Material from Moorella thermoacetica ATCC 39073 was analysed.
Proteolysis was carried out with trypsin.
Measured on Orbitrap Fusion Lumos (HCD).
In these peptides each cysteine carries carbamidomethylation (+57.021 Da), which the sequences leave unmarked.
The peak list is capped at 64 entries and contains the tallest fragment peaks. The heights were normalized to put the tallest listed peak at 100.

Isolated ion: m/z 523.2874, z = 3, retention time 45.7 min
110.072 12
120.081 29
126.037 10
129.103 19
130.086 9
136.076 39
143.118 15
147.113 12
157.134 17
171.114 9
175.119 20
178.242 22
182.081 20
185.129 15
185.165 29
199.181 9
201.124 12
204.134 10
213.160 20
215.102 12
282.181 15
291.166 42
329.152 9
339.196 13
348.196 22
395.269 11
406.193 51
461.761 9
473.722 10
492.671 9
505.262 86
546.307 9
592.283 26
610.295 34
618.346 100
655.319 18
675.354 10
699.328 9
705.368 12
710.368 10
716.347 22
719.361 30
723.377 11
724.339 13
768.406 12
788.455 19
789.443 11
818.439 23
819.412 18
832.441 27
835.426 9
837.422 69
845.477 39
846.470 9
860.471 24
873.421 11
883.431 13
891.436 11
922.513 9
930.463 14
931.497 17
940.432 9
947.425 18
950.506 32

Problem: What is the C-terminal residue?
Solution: K = lysine.

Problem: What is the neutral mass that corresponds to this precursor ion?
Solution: The neutral mass is 1566.840 Da, from (m/z − 1.00728) × 3.

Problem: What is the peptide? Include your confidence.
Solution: IGGHGTSIGGIIVDSGK - 0.99

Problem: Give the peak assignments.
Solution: 147.11 [y1], 204.13 [y2], 291.17 [y3], 406.19 [y4], 505.26 [y5], 618.35 [y6], 788.46 [y8], 845.48 [y9], 171.11 [b2], 610.30 [b7], 723.38 [b8], 837.42 [b10], 950.51 [b11], 129.10 [y1-18], 130.09 [y1-17], 592.28 [b7-18], 705.37 [b8-18], 819.41 [b10-18], 143.12 [a2], 922.51 [a11], 185.17 [internal IV-28], 201.12 [internal SI], 213.16 [internal IV], 215.10 [internal VD], 110.07 [Imm-H]

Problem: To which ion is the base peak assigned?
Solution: m/z 618.346: y6, the last 6 residues (IVDSGK), charge 1+.